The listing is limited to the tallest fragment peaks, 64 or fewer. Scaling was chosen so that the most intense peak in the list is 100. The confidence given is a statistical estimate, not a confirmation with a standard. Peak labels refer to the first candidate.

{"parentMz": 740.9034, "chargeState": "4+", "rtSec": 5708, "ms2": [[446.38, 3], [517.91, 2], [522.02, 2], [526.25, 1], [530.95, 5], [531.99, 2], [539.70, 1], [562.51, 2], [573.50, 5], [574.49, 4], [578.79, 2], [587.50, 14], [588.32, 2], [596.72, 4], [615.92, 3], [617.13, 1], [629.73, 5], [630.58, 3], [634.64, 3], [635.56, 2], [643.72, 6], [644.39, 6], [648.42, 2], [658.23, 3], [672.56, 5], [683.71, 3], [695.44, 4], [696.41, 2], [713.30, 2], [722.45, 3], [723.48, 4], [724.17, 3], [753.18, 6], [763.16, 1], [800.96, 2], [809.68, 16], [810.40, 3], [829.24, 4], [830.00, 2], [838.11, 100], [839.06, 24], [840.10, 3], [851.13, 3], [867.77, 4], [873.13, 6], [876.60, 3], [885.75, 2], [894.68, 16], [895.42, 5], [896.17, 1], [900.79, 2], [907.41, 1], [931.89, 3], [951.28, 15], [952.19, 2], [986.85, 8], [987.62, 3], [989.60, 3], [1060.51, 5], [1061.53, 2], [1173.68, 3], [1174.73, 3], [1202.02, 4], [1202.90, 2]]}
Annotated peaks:
- y4, 446.38
- y14++, 809.68
- y15++ +G, 838.11
- y16++ +L, 894.68
- y18++ +AI, 986.85
- b5, 648.42
- b7 +DI, 876.60
- b8 +I, 989.60
- b10 +AI, 1173.68
- b10++, 587.50
- b15++, 851.13
- y17++ or b17++, 951.28
- b10 isotope, 1174.73
Proposed peptides: {"YKDLQDIIAILGIDELSEEDKITVAR": 0.99}
Elemental formula: C131H218N32O45 | Calculated mass: 2959.5754 Da | Precursor mass error: +3.1 ppm | Intensity explained: 51% | Bonds covered: 8 of 25 | Protein match: ATP synthase subunit beta (atpD, A0A4Q0T3S7) | Location: 384-409 | Order not shown by the fragments: Y1-Q5, D6-I7, A9-I10, I13-E15, L16-I22, T23-R26

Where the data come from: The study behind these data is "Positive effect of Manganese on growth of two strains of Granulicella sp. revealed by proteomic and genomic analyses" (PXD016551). Sample species: Granulicella sp. The sample: strain: WH15; genome: CP042596; material: cells (cytosolic protein extract); time: day 4 of growth; medium: PSYL5 medium. Proteolytic enzyme: trypsin. Instrument: LTQ Orbitrap Velos, CID. The fragment scans are low resolution (about ±0.5 m/z).